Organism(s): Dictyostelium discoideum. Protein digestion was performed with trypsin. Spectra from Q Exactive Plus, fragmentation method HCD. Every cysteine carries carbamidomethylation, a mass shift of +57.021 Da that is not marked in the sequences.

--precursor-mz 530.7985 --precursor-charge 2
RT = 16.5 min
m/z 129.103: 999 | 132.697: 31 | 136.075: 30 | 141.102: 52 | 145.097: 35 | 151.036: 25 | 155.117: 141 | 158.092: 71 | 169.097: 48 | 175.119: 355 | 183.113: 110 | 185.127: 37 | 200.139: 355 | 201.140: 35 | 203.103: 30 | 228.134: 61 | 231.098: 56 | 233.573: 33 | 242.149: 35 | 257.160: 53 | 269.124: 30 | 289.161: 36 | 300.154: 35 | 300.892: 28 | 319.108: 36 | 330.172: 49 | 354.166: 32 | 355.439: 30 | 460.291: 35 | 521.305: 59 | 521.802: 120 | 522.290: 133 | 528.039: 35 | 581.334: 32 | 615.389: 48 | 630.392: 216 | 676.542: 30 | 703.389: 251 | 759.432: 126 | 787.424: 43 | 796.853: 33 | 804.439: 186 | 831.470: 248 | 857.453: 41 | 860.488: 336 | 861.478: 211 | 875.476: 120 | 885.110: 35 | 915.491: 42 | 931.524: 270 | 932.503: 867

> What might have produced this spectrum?
KGATGCVLVR (very strong)

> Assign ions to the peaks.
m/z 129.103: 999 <?> | 132.697: 31 <?> | 136.075: 30 <?> | 141.102: 52 <?> | 145.097: 35 <?> | 151.036: 25 <?> | 155.117: 141 <?> | 158.092: 71 <y(1)-NH3> | 169.097: 48 <b(2)-NH3> | 175.119: 355 <y(1)> | 183.113: 110 <?> | 185.127: 37 <?> | 200.139: 355 <?> | 201.140: 35 <?> | 203.103: 30 <?> | 228.134: 61 <?> | 231.098: 56 <?> | 233.573: 33 <?> | 242.149: 35 <?> | 257.160: 53 <b(3)> | 269.124: 30 <?> | 289.161: 36 <?> | 300.154: 35 <?> | 300.892: 28 <?> | 319.108: 36 <TGC internal> | 330.172: 49 <?> | 354.166: 32 <?> | 355.439: 30 <?> | 460.291: 35 <?> | 521.305: 59 <?> | 521.802: 120 <parent-H2O^2> | 522.290: 133 <parent-NH3^2> | 528.039: 35 <?> | 581.334: 32 <?> | 615.389: 48 <?> | 630.392: 216 <?> | 676.542: 30 <?> | 703.389: 251 <y(6)> | 759.432: 126 <?> | 787.424: 43 <b(8)> | 796.853: 33 <?> | 804.439: 186 <y(7)> | 831.470: 248 <?> | 857.453: 41 <y(8)-H2O> | 860.488: 336 <?> | 861.478: 211 <?> | 875.476: 120 <y(8)> | 885.110: 35 <?> | 915.491: 42 <?> | 931.524: 270 <?> | 932.503: 867 <y(9)>